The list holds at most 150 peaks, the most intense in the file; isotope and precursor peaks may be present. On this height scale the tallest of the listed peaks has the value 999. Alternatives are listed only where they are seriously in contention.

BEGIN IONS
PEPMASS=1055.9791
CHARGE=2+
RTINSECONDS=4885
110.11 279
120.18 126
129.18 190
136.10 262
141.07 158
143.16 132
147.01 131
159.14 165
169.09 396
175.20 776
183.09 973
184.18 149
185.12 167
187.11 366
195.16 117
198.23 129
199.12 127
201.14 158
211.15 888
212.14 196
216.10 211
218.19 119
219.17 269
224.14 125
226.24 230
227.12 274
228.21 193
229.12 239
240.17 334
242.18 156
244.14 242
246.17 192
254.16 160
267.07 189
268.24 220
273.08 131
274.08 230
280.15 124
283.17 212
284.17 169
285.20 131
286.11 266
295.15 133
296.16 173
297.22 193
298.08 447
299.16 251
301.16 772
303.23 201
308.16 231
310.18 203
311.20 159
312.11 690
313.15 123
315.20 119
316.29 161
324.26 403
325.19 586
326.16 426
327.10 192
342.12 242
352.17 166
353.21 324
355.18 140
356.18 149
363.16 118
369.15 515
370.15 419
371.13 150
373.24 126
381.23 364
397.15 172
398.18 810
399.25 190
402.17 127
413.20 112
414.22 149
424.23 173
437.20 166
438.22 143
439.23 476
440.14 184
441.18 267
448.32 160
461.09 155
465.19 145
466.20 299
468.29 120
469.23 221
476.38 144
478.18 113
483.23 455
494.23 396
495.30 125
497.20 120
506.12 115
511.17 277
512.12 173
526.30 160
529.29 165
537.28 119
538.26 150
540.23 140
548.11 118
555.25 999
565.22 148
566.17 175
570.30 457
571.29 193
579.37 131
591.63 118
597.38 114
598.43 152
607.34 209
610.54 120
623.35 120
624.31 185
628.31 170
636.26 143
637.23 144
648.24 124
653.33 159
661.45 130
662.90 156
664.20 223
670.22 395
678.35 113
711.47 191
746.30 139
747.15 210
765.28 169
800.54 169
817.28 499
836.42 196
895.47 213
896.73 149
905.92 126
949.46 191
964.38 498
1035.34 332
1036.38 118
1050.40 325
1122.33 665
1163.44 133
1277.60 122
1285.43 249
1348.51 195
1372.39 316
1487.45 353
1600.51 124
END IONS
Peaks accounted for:
175.20 → y(1)
312.11 → y(2)
441.18 → y(3)
555.25 → y(4)
670.22 → y(5)
817.28 → y(6)
964.38 → y(7)
1035.34 → y(8)
1122.33 → y(9)
1285.43 → y(10)
1372.39 → y(11)
1487.45 → y(12)
1600.51 → y(13)
187.11 → b(2)
301.16 → b(3)
398.18 → b(4)
511.17 → b(5)
624.31 → b(6)
295.15 → y(2)-NH3
169.09 → b(2)-H2O
283.17 → b(3)-H2O
381.23 → b(4)-NH3
494.23 → b(5)-NH3
607.34 → b(6)-NH3
1277.60 → b(12)-NH3
159.14 → a(2)
273.08 → a(3)
483.23 → a(5)
110.11 → imm. H
120.18 → imm. F
136.10 → imm. Y
399.25 → b(4) isotope
495.30 → b(5)-NH3 isotope
1036.38 → y(8) isotope
Hits:
- GENPLIDSYSAFFDNEHR (prob. 99%)
Mods: none; Elemental formula: C93H131N25O32; Calculated monoisotopic mass: 2109.9392 Da; Share of listed intensity explained: 34%; Backbone bonds with an ion: 16 of 17; Precursor neutral mass: 2109.944 Da

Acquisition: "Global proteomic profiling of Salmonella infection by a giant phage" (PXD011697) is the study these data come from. The sample material stems from Salmonella phage SPN3US. Sample details: material: cells; medium: M9CA medium with glucose. The protease here was trypsin. Instrument | Orbitrap Fusion Lumos. The fragment scans are low resolution (about ±0.5 m/z).